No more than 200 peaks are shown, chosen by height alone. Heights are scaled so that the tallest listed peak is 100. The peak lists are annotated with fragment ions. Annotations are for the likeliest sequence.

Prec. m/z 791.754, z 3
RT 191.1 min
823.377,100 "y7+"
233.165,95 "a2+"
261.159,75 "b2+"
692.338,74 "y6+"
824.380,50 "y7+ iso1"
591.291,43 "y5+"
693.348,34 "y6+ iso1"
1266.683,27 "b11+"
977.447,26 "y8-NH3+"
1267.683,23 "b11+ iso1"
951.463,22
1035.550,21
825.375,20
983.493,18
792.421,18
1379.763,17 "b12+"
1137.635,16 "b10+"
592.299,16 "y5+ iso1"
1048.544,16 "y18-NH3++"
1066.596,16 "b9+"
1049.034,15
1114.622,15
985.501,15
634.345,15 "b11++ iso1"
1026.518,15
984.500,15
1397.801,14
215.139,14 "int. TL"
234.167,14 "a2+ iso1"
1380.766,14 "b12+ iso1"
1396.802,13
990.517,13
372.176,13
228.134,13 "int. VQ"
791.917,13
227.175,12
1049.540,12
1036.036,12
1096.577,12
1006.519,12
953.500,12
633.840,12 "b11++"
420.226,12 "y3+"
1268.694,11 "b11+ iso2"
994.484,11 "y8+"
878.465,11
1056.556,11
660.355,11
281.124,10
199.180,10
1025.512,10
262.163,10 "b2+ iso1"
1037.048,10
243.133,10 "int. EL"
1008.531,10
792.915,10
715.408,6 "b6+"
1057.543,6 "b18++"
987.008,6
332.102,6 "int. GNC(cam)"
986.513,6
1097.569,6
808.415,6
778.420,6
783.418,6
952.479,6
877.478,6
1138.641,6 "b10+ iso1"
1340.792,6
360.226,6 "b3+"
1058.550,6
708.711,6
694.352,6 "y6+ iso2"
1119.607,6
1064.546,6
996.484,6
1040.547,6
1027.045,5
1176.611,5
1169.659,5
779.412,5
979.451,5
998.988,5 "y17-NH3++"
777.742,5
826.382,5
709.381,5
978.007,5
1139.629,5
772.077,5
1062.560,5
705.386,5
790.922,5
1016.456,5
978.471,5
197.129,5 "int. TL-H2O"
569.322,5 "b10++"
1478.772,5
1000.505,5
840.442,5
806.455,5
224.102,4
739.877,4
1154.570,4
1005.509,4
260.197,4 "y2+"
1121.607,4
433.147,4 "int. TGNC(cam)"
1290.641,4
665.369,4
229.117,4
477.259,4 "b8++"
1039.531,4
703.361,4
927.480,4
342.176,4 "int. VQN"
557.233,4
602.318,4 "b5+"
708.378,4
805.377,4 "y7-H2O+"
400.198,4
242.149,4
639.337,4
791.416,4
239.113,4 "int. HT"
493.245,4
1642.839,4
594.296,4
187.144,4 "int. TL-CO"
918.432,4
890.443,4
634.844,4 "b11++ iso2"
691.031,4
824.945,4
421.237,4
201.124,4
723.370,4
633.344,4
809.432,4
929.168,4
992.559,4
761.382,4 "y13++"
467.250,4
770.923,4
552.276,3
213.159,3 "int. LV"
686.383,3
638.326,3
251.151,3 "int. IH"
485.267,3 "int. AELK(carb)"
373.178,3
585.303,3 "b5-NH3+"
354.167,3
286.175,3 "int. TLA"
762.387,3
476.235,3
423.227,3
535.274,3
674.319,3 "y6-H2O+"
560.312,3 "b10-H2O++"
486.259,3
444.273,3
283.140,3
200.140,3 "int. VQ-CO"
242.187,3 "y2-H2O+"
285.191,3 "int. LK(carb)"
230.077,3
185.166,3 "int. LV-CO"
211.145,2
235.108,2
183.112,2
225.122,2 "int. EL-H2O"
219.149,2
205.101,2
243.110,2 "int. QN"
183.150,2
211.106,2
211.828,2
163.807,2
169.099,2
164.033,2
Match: FLVQNIHTLAELK(carb)MTGNC(cam)LK (0.99)
Formula: C104H173N29O30S2
Calculated mass: 2372.2345 Da
Observed mass: 2372.240 Da
Stretches of unproven order: F1-L2, Q4-N5, G16-N17, L19-K20

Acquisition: Sample species: Homo sapiens. Sample details: strain: LoVo. Digest: trypsin. Frag. method: HCD.